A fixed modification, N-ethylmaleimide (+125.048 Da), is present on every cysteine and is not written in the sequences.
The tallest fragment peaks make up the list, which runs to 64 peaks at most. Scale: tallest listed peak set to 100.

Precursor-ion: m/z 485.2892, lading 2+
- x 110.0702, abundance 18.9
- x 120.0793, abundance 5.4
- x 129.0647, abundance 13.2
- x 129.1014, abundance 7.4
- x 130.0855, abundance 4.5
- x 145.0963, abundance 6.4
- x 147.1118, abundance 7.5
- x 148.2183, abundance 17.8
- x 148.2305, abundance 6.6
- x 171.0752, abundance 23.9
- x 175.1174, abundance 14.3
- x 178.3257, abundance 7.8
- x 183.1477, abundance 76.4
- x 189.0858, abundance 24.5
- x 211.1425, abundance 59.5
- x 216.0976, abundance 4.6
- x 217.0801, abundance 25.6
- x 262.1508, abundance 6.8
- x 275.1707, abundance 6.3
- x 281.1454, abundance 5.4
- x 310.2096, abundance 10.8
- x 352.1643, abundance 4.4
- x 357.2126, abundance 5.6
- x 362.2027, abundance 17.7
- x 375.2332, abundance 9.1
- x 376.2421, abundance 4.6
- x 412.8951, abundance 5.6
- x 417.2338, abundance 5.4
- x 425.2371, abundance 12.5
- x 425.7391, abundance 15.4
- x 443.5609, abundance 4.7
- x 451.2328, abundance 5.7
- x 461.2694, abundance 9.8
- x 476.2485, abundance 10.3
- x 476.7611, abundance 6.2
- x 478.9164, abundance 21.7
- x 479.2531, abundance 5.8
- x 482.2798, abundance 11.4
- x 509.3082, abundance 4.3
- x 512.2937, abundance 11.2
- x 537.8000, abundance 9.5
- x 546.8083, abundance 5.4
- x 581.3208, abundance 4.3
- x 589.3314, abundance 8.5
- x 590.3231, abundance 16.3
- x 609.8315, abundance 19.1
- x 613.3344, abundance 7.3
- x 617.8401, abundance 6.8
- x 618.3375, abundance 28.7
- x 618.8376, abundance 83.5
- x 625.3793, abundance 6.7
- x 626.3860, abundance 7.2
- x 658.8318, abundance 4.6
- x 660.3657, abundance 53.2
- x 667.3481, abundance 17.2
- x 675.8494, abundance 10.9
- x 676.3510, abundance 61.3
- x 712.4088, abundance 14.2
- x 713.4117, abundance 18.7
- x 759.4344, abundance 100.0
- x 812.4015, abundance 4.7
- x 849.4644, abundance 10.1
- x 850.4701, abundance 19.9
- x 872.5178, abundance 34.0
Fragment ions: 147.1118 = y1, 275.1707 = y2, 362.2027 = y3, 461.2694 = y4, 589.3314 = y5, 660.3657 = y6, 759.4344 = y7, 872.5178 = y8, 211.1425 = b2, 310.2096 = b3, 509.3082 = b5, 129.1014 = y1-H2O, 130.0855 = y1-NH3, 183.1477 = a2
Best hit: PLVAQVSQK
Posterior probability: 99%
Close rivals: nothing close
Precursor error: -1.7 ppm
Matched intensity: 37%
Cleavages seen: 8 of 8
Precursor neutral mass: 968.564 Da
Order taken from the database: none

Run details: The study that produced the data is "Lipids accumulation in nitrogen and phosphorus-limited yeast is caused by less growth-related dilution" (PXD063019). Organisms in this study: Yarrowia lipolytica and Rhodotorula toruloides. Experimental condition: strain: IFO0880; material: cells; method: label-free data-dependent acquisition, Orbitrap Fusion Lumos. Peptides were produced with trypsin as the protease. Fragmentation used: HCD.